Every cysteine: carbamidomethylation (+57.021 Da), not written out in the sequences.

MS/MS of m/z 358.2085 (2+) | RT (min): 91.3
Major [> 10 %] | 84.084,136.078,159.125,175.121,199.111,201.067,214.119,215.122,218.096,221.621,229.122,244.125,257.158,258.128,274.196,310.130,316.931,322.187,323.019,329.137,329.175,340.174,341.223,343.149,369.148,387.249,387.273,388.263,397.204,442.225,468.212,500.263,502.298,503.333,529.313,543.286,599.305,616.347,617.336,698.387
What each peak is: 175.121 -> y1, 257.158 -> y2-NH3, 274.196 -> y2, 329.137 -> b4, 387.273 -> y3, 442.225 -> b5
Likeliest peptide: DGGVLVR (0.98)
Formula: C30H54N10O10; Explained intensity: 16%; Source protein: 3,4-dihydroxy-2-butanone 4-phosphate synthase (ribB, A0A496JBS8); Protein positions: 133-139; Protein's organism: Helicobacter pylori; Measured neutral mass: 714.402 Da; Order taken from the database: D1-V4

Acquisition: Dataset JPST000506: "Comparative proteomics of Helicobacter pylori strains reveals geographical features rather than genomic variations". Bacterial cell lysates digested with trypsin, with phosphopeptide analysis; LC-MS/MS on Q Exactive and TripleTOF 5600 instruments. Experimental condition: organism: Helicobacter pylori. For digestion, trypsin was used.